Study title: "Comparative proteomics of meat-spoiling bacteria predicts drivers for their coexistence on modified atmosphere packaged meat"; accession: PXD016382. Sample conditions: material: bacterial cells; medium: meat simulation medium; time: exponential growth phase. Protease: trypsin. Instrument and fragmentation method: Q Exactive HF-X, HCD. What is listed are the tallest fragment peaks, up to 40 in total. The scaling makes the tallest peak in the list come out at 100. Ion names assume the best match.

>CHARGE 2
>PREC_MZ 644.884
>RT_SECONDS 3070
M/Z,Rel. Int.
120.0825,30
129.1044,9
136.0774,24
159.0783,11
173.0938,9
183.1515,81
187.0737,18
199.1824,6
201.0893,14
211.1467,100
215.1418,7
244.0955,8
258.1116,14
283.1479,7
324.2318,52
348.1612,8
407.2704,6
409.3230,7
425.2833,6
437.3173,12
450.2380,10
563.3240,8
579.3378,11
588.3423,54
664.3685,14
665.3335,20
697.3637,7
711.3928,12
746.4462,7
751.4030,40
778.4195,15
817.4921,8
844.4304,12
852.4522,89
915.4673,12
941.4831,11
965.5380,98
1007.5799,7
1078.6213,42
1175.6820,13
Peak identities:
ion	m/z
y(4)	450.2380
y(5)	563.3240
y(6)	664.3685
y(7)	751.4030
y(8)	852.4522
y(9)	965.5380
y(10)	1078.6213
y(11)	1175.6820
y(11)(2+)	588.3423
b(2)	211.1467
b(3)	324.2318
b(4)	437.3173
y(11)-18(2+)	579.3378
a(2)	183.1515
a(4)	409.3230
int(LT)	215.1418
int(PILT)	425.2833
Proposed sequence: IPILTSTLTSSR
Est. probability: 99%
Share of listed intensity explained: 70% | Cleavages seen: 8 of 11
Another precursor seems to contribute: EAFYIFQQDK (2+, m/z 644.82): b(2) 201.0893, b(3) 348.1612, y(5) 665.3335, y(6) 778.4195, y(7) 941.4831